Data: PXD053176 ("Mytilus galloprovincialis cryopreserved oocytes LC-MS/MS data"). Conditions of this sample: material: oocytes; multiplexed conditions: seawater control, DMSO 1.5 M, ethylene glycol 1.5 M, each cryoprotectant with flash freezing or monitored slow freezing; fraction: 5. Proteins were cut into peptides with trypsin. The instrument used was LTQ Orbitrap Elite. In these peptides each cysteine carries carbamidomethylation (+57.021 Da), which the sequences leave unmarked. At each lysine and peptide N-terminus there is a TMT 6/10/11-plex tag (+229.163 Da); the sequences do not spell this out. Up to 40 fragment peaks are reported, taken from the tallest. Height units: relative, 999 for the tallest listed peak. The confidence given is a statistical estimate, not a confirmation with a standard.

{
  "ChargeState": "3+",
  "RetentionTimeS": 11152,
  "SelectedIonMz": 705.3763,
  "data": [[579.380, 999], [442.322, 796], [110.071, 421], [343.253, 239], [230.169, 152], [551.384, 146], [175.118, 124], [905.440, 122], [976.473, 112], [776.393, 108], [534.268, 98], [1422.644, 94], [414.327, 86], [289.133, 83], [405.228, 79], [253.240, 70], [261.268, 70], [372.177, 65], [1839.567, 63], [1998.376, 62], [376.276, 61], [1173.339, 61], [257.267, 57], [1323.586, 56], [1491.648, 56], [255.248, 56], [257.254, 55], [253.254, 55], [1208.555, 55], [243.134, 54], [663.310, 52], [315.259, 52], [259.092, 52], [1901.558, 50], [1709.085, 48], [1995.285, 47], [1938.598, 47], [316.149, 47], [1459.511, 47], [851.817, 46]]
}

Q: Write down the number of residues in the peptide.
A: Length: 16 residues.

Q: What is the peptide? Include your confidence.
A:
  LVHIVDTMAELEEVMR (prob. 0.99)

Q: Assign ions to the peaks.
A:
mz,ion
175.118,y1 +R
405.228,y3 +VM
534.268,y4 +E
663.310,y5 +E
776.393,y6 +L
905.440,y7 +E
976.473,y8 +A
1208.555,y10 +TM
1323.586,y11 +D
1422.644,y12 +V
343.253,b1 +L
442.322,b2 +V
579.380,b3 +H
289.133,y2-17
315.259,a1
414.327,a2
551.384,a3
243.134,int EL
259.092,int EE
316.149,int VDT
372.177,int ELE
110.071,imm(H)
230.169,intact tag

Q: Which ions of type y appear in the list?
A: y1, y3, y4, y5, y6, y7, y8, y10, y11 and y12.